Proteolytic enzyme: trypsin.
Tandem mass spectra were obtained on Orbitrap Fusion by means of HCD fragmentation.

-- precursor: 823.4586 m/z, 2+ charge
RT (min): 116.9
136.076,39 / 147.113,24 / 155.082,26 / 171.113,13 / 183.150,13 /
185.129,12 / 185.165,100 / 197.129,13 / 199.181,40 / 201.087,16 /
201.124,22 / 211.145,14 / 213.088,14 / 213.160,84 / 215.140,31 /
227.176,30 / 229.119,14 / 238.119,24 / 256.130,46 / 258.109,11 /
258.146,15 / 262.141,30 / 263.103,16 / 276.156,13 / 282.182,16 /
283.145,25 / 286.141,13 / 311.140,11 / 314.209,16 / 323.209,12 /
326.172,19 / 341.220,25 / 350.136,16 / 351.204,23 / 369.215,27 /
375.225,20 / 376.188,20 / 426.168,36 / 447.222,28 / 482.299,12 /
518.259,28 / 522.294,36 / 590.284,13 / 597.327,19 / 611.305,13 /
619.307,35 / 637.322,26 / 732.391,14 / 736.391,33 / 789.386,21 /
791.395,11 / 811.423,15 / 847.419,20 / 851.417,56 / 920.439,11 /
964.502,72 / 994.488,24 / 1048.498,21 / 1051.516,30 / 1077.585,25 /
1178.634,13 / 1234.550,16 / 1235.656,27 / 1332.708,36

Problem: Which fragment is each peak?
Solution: y1 at 147.11, y2 at 262.14, y3 at 375.23, y4 at 522.29, y5 at 637.32, y6 at 736.39, y7 at 851.42, y8 at 964.50, y9 at 1077.59, y10 at 1178.63, y11 at 1235.66, y12 at 1332.71, b2 at 213.16, b3 at 314.21, y5-H2O at 619.31, a2 at 185.17, internal TPG-H2O at 238.12, internal TPG at 256.13, internal ITPG at 369.22, internal DFL at 376.19, internal PGTII at 482.30, internal PGTIID at 597.33

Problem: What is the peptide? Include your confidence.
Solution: VITPGTIIDVDFLDK (firm)
Probable second peptide in the scan: IAKEEGYEQIAELFDITAGNEK, 3+, precursor 823.41. Ions: b2 at 185.13, y2 at 276.16, y4 at 447.22, y5 at 518.26, y7 at 732.39, b7 at 791.40, y8 at 847.42, b8 at 920.44, y9 at 994.49, b9 at 1048.50